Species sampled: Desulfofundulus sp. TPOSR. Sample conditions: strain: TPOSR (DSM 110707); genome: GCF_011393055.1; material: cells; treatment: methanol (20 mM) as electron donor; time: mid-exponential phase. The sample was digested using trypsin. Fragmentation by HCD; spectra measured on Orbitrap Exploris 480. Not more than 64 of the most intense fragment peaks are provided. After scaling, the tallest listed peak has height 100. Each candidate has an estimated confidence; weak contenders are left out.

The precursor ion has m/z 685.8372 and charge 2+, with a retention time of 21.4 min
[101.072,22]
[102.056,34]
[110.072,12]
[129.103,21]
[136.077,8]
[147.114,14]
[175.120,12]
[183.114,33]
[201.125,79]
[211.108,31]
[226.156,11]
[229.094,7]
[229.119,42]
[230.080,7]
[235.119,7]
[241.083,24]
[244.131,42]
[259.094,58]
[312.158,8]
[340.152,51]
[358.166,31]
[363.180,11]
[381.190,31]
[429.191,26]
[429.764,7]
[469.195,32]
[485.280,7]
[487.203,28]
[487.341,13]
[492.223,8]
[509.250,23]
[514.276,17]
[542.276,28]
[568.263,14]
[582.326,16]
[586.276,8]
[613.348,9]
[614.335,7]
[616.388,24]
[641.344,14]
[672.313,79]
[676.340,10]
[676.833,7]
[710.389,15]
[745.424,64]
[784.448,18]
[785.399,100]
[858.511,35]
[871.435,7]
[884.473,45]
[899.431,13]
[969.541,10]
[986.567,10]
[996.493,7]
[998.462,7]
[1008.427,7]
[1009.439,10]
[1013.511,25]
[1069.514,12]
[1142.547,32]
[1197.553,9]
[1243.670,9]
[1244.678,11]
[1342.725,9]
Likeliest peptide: EVEEVLYQHPQ [99%]
Mods: none
Chemical formula: C61H91N15O21
Theoretical neutral mass: 1369.6514 Da
Error: +6.2 ppm
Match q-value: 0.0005
Precursor neutral mass: 1369.660 Da
Cleavage: one end was not made by the enzyme
Stretches of unproven order: E1-V2, P10-Q11
Labelled peaks:
101.07,imm(Q)
102.06,a1
110.07,imm(H)
136.08,imm(Y)
201.13,a2
211.11,b2-H2O
229.12,b2
235.12,internal HP
241.08,internal EE-H2O
244.13,y2
259.09,internal EE
340.15,b3-H2O
358.17,b3
363.18,y3-H2O
381.19,y3
429.19,internal YQH
469.20,b4-H2O
487.20,b4
492.22,y4-NH3
509.25,y4
542.28,internal LYQH
568.26,b5-H2O
586.28,b5
672.31,y5
676.83,precursor-H2O(2+)
785.40,y6
884.47,y7
996.49,y8-NH3
1013.51,y8
1142.55,y9